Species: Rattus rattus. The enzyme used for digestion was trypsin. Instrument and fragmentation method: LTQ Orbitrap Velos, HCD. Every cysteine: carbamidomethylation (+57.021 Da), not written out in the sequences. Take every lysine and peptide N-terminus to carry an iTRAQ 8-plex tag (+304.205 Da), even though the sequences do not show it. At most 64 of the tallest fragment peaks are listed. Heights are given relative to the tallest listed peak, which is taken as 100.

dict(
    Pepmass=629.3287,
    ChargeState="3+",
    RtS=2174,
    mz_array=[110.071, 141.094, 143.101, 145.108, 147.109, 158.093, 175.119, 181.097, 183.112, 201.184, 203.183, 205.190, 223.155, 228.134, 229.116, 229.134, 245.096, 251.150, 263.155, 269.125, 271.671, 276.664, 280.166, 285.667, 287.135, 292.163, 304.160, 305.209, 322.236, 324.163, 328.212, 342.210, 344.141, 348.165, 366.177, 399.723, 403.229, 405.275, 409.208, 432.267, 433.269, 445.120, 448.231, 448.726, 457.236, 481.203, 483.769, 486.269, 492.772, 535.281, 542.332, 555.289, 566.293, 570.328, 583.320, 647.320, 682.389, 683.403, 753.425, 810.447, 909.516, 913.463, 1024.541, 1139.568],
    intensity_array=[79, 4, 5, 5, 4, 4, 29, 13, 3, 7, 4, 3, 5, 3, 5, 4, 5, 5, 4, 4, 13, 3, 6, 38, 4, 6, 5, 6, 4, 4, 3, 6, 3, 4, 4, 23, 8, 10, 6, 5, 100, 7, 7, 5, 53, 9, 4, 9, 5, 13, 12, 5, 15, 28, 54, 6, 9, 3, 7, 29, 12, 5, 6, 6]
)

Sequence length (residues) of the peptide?
Length: 14 residues.

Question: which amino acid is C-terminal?
Arginine, i.e. R.

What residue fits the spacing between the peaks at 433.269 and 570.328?
They sit 137.059 apart, and that matches histidine (H) (residue mass 137.059).

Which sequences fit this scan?
QHLDDVGAVPM[+15.9949]VER
Confidence in the match: 99%
Also possible: none

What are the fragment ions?
175.119	y1
304.160	y2
403.229	y3
647.320	y5
324.163	y5 2+
433.269	b1
570.328	b2
285.667	b2 2+
342.210	b3 2+
399.723	b4 2+
913.463	b5
457.236	b5 2+
535.281	b7 2+
158.093	y1-NH3
287.135	y2-NH3
486.269	y4-CH4SO
583.320	y5-CH4SO
292.163	y5-CH4SO 2+
682.389	y6-CH4SO
753.425	y7-CH4SO
810.447	y8-CH4SO
909.516	y9-CH4SO
1024.541	y10-CH4SO
1139.568	y11-CH4SO
276.664	b2-H2O 2+
448.231	b5-H2O 2+
448.726	b5-NH3 2+
405.275	a1
542.332	a2
223.155	internal HL-CO
228.134	internal VGA
229.116	internal LD
245.096	internal PM[+15.9949]
251.150	internal HL
344.141	internal LDD
366.177	internal HLD
481.203	internal HLDD
110.071	imm(H)
305.209	cleaved tag
683.403	y6-CH4SO iso1